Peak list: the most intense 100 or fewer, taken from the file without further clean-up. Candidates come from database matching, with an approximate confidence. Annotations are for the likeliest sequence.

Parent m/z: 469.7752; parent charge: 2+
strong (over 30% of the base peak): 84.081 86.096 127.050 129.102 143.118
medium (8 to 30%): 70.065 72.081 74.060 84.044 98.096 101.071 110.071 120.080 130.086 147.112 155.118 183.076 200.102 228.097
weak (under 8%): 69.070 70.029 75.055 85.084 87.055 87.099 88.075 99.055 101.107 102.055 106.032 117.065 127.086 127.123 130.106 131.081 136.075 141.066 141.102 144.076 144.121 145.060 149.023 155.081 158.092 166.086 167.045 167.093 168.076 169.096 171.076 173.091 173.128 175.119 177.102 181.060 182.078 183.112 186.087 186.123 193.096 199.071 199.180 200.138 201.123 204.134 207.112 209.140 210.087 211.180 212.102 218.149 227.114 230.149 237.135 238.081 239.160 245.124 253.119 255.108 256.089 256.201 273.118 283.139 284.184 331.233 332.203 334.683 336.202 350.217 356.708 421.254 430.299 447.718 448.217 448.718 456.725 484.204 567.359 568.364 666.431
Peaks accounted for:
72.081,immonium V
74.060,immonium T
84.081,immonium K-NH3
85.084,immonium K-NH3 isotope
86.096,immonium L/I
87.055,immonium N
87.099,immonium L/I isotope
101.107,immonium K
110.071,immonium H
129.102,y1-H2O+
130.086,y1-NH3+
130.106,y1-H2O+ isotope
144.076,a1+
147.112,y1+
200.138,y2-H2O+
201.123,y2-NH3+
218.149,y2+
245.124,a2+
255.108,b2-H2O+
256.089,b2-NH3+
273.118,b2+
284.184,y5++
331.233,y3+
336.202,internal VHV
350.217,internal HVL
421.254,internal HVLA
430.299,y4+
567.359,y5+
568.364,y5+ isotope
666.431,y6+
Top hit: [Carbamidomethyl]-NTVHVLAK
How sure: 0.70

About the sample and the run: The digestion used trypsin. Fragmentation type: HCD.